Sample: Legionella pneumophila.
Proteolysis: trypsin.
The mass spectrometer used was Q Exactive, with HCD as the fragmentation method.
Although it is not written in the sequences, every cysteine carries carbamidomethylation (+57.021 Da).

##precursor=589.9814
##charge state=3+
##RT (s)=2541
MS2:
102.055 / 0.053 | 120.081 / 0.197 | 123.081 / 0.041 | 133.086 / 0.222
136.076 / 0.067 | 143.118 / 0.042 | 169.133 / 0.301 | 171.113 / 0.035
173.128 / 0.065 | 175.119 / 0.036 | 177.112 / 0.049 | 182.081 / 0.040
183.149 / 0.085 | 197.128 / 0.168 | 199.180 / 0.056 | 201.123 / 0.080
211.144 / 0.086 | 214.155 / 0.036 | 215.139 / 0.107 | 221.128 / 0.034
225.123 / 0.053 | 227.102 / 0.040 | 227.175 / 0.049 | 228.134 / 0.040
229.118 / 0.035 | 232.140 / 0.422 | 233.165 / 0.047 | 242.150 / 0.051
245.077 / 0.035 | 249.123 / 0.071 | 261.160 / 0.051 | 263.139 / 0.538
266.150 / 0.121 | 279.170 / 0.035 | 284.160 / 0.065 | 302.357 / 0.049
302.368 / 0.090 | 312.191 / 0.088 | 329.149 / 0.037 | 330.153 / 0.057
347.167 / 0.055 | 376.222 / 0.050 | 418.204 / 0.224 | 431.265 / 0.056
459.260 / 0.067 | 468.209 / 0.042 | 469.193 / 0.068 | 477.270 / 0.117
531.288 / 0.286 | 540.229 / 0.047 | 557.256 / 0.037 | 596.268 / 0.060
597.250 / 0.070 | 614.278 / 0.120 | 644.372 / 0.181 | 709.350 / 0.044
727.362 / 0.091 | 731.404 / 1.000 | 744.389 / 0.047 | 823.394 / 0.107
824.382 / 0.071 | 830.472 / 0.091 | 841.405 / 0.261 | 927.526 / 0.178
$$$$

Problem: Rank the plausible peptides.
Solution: QLEDAGLNPVSIIADGR (confident)

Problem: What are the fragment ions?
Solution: y1 (175.119) | y2 (232.140) | y3 (347.167) | y4 (418.204) | y5 (531.288) | y5++ (266.150) | y6 (644.372) | y7 (731.404) | y8 (830.472) | y9 (927.526) | b2 (242.150) | b5 (557.256) | b6 (614.278) | b7 (727.362) | b8 (841.405) | b2-NH3 (225.123) | b4-H2O (468.209) | b4-NH3 (469.193) | b5-NH3 (540.229) | b6-H2O (596.268) | b6-NH3 (597.250) | b7-H2O (709.350) | b8-H2O (823.394) | b8-NH3 (824.382) | a2 (214.155) | internal GL-CO (143.118) | internal PV-CO (169.133) | internal GL (171.113) | internal SI-CO (173.128) | internal PV (197.128) | internal II-CO (199.180) | internal SI (201.123) | internal II (227.175) | internal LN (228.134) | internal ED (245.077) | internal PVS (284.160) | imm E (102.055)

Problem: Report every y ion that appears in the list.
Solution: y1, y2, y3, y4, y5, y6, y7, y8 and y9.

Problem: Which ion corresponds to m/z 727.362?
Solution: m/z 727.362 is identified as b7, representing the first 7 residues (QLEDAGL), charge 1+.